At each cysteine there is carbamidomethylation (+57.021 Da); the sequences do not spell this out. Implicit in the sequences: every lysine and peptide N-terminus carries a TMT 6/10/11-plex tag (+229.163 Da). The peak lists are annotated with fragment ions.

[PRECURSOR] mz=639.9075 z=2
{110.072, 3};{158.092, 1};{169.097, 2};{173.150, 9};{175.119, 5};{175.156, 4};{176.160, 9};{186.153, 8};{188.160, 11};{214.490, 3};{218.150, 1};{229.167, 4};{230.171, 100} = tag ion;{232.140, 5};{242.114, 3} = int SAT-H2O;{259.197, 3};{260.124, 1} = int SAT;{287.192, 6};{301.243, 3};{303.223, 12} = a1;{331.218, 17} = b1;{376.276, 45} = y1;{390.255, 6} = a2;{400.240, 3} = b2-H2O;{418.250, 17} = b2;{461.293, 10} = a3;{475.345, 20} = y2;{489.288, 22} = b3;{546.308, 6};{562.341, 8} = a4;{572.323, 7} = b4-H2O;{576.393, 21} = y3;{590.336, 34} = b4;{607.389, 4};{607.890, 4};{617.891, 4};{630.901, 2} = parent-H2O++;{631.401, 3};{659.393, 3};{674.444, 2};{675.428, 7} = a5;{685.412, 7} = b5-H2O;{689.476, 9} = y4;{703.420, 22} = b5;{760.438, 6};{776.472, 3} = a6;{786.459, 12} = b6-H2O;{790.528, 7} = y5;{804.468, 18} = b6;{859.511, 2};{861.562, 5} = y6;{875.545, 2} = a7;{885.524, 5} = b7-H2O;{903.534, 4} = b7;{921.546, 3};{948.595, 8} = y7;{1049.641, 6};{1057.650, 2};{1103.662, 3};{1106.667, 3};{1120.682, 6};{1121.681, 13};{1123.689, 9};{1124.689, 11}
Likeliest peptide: TSATLTVK
Probability correct: 99%
Could also be: n/a
Modifications: only the fixed ones
Molecular formula: C51[13C]8H105N11[15N]2O17
Calculated monoisotopic mass: 1277.7960 Da
Mass error: +3.4 ppm
Intensity explained: 72%
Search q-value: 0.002
From protein: Obscurin (Obscn, A2AAJ9)
Order taken from the database: none

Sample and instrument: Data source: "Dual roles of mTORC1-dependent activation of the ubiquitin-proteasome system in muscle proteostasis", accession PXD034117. In terms of species, the sample is from Mus musculus. Conditions of this sample: material: skeletal muscle. The peptides come from proteins digested with trypsin. These spectra were measured on Q Exactive HF.